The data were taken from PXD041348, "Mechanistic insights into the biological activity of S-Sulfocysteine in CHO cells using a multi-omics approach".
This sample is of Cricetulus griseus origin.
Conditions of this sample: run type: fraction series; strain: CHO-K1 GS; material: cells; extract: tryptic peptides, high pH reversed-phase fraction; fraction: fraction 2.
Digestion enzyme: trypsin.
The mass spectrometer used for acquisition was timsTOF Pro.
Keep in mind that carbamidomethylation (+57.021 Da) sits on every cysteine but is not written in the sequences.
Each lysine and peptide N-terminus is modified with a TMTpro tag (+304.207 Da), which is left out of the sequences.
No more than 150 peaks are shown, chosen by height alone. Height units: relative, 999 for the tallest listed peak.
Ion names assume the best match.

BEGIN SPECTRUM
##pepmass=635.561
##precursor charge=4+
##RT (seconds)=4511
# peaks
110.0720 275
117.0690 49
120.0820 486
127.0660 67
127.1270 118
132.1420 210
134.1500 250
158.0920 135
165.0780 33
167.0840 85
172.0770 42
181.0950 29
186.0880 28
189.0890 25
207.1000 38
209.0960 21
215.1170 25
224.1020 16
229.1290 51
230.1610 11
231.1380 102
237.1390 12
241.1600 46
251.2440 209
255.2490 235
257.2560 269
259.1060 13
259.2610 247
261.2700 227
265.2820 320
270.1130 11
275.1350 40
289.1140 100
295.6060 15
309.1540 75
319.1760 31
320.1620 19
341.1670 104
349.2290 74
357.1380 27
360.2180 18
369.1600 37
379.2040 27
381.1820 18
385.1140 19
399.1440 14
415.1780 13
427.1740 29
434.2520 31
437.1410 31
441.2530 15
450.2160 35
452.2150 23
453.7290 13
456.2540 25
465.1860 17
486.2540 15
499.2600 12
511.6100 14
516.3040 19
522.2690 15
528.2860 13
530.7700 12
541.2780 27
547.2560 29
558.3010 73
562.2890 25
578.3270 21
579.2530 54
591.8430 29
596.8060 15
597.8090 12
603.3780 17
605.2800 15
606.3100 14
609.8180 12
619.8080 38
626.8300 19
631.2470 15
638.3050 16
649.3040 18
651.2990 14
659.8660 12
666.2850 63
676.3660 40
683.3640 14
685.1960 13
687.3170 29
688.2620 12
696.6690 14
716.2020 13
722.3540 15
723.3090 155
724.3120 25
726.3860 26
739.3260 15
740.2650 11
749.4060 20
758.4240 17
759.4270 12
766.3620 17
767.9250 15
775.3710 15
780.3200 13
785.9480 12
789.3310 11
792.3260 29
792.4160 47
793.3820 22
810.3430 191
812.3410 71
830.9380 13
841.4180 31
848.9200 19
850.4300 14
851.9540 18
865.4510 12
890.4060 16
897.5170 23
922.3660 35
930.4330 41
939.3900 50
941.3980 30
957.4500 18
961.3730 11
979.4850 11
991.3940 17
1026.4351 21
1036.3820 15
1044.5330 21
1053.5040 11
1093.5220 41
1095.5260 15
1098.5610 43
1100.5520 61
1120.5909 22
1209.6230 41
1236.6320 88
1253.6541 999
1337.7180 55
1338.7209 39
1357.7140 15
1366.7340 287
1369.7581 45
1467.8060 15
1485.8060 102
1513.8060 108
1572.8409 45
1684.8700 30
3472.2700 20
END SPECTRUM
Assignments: 319.18: y3, 450.22: y4, 579.25: y5, 666.29: y6, 723.31: y7, 810.34: y8, 939.39: y9, 1026.44: y10, 1053.50: y20^2, 434.25: b1, 897.52: b5, 1253.65: b9, 1366.73: b10, 456.25: b10^3, 1513.81: b11, 865.45: b13^2, 606.31: b14^3, 158.09: y1-NH3, 215.12: y2-NH3, 792.33: y8-H2O, 922.37: y9-NH3, 1236.63: b9-NH3, 792.42: b12-NH3^2, 1485.81: a11, 357.14: internal-PGSD, 110.07: imm(H), 120.08: imm(F), 127.13: reporter ion, 132.14: reporter ion, 134.15: reporter ion, 724.31: y7 13C
Call: EVAHRPGSDLFSESGSEMSGR (99%)
Mods: only the fixed ones
Formula: C99[13C]7H168N30[15N]2O38S
Calculated monoisotopic mass: 2538.2094 Da
Cleavages seen: 12 of 20
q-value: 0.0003
Observed mass: 2538.215 Da